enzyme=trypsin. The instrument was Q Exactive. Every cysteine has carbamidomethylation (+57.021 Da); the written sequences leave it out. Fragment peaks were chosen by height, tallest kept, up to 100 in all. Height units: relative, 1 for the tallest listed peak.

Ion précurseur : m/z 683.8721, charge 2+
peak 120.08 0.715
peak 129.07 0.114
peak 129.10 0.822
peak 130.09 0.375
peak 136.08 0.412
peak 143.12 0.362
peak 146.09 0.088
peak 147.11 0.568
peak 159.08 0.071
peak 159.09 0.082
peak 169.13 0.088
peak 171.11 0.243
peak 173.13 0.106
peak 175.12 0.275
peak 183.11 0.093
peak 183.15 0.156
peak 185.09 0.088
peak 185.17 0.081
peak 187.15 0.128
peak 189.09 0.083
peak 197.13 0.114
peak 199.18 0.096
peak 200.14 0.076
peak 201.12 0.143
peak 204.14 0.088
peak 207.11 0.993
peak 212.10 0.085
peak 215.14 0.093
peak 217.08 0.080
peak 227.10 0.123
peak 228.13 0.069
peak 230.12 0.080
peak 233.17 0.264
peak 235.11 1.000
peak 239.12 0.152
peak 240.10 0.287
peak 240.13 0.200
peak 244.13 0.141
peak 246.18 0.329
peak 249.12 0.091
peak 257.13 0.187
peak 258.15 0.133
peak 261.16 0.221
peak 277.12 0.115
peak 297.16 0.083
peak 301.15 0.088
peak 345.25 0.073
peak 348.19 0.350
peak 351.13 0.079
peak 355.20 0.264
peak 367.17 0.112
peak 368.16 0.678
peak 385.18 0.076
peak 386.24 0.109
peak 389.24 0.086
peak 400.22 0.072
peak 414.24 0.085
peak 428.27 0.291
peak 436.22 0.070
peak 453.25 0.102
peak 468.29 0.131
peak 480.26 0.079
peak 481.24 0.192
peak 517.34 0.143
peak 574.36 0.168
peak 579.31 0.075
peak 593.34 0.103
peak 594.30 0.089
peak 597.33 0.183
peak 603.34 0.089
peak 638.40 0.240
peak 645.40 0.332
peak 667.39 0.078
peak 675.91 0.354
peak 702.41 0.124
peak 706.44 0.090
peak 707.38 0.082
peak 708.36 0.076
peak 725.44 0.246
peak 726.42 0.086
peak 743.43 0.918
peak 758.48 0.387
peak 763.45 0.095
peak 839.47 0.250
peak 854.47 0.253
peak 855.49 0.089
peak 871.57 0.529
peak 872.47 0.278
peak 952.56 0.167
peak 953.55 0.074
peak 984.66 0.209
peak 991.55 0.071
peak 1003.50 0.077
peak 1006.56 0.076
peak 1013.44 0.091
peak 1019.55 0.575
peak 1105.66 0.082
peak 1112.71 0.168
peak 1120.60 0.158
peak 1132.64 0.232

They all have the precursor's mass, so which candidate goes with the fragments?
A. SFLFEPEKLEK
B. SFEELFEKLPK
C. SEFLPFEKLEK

A fits best.

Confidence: high
Identified fragments: y1 (147.11), y3 (389.24), y4 (517.34), y6 (743.43), y7 (872.47), y8 (1019.55), y9 (1132.64), b2 (235.11), b3 (348.19), y1-18 (129.10), y1-17 (130.09), y2-18 (258.15), y7-18 (854.47), b8-17^2+ (481.24), a2 (207.11), internal-PEK (355.20), internal-PEKL (468.29), internal-PEKLE (597.33), F immonium (120.08)